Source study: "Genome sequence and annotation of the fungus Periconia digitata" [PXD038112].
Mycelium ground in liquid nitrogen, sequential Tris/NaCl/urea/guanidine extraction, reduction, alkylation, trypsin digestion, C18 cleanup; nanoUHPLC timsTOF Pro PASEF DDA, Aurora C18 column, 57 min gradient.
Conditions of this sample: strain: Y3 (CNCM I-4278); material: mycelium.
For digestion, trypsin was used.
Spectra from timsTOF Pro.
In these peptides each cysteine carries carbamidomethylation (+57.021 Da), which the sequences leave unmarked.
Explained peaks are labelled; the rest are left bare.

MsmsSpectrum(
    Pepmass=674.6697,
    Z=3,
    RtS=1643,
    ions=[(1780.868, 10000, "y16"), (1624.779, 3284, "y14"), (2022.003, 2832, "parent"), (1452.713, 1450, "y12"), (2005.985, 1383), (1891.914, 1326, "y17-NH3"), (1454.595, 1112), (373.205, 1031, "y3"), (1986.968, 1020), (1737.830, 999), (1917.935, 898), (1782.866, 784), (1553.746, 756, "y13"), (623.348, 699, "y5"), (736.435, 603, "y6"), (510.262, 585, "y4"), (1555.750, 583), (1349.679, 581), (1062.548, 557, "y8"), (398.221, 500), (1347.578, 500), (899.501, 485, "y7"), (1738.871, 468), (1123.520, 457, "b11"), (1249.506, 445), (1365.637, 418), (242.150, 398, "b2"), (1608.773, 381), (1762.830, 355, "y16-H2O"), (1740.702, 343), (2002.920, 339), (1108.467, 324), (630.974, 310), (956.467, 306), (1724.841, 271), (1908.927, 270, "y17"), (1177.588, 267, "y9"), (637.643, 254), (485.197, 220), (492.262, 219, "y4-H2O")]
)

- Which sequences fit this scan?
  1. LQGVATSSTDYYLLHPEK: 99%

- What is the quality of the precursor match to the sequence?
  A theoretical m/z of 674.6775 puts the error at -11.5 ppm.